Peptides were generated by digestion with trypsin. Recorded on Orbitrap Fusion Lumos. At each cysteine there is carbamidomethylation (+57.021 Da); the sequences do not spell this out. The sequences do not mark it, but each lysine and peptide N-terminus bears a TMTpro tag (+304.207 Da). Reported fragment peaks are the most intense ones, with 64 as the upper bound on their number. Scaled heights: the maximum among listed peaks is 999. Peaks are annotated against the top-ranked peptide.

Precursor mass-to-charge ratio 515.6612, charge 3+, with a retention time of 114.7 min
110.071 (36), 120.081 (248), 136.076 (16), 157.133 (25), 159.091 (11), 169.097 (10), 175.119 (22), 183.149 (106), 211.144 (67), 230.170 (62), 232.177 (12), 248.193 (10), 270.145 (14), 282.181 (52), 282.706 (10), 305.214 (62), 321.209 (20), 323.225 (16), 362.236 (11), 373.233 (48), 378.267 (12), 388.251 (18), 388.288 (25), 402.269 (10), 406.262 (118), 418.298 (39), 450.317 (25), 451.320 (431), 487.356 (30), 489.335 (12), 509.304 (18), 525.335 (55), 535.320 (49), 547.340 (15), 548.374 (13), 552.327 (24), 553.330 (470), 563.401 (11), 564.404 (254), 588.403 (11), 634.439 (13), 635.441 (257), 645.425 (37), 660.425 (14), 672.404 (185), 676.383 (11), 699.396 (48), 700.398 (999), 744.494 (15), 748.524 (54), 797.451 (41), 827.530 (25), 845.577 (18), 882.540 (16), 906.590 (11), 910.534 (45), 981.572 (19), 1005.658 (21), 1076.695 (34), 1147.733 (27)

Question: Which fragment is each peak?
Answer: 451.320 is y1 | 564.404 is y2 | 282.706 is y2++ | 635.441 is y3 | 748.524 is y4 | 845.577 is y5 | 406.262 is b1 | 553.330 is b2 | 700.398 is b3 | 797.451 is b4 | 910.534 is b5 | 981.572 is b6 | 535.320 is b2-H2O | 378.267 is a1 | 525.335 is a2 | 672.404 is a3 | 882.540 is a5 | 183.149 is int. PL-CO | 211.144 is int. PL | 282.181 is int. PLA | 120.081 is imm F | 305.214 is intact tag

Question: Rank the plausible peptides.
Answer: TFFPLALK
Reliability: high
Could also be: none

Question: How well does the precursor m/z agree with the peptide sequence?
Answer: Expected m/z 515.6614; deviation -0.4 ppm.

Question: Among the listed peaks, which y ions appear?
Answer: y1, y2, y3, y4 and y5.

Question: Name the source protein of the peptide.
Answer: Zinc finger C2HC domain-containing protein 1A (Zc2hc1a, Q8BJH1), residues 25 to 32.

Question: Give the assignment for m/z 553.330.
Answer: m/z 553.330 is b2: the first 2 residues (TF), charge 1+.